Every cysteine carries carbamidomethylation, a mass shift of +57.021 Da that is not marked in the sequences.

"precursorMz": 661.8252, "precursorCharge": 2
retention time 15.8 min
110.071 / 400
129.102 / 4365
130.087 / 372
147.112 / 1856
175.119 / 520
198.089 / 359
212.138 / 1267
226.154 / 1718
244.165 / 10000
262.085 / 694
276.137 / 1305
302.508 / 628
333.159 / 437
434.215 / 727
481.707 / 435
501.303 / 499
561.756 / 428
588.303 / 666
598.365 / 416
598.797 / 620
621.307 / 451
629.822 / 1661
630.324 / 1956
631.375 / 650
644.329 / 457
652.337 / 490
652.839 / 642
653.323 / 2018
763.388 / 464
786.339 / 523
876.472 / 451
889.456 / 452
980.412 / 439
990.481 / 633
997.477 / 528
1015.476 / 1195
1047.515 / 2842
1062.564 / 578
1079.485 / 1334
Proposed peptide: M[+15.9949]KGTCVEGTVPK (very high)
Molecular formula: C54H95N15O19S2
Error: -0.9 ppm
Intensity explained: 71%
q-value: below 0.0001
Peak annotations:
110.071 / 400 ?
129.102 / 4365 y1-H2O
130.087 / 372 y1-NH3
147.112 / 1856 y1
175.119 / 520 ?
198.089 / 359 ?
212.138 / 1267 b2-CH4SO
226.154 / 1718 y2-H2O
244.165 / 10000 y2
262.085 / 694 internal TC
276.137 / 1305 b2
302.508 / 628 ?
333.159 / 437 b3
434.215 / 727 ?
481.707 / 435 b9-H2O^2
501.303 / 499 y5
561.756 / 428 ?
588.303 / 666 y11^2
598.365 / 416 ?
598.797 / 620 ?
621.307 / 451 ?
629.822 / 1661 precursor-CH4SO^2
630.324 / 1956 precursor-CH4SO^2+i
631.375 / 650 ?
644.329 / 457 ?
652.337 / 490 ?
652.839 / 642 ?
653.323 / 2018 ?
763.388 / 464 ?
786.339 / 523 ?
876.472 / 451 ?
889.456 / 452 ?
980.412 / 439 b9
990.481 / 633 y9
997.477 / 528 ?
1015.476 / 1195 ?
1047.515 / 2842 y10
1062.564 / 578 ?
1079.485 / 1334 b10

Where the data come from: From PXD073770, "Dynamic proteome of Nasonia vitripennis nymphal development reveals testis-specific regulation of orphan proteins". The sample under study is from Nasonia vitripennis. Digestion protease: trypsin. The mass spectrometer was Q Exactive HF.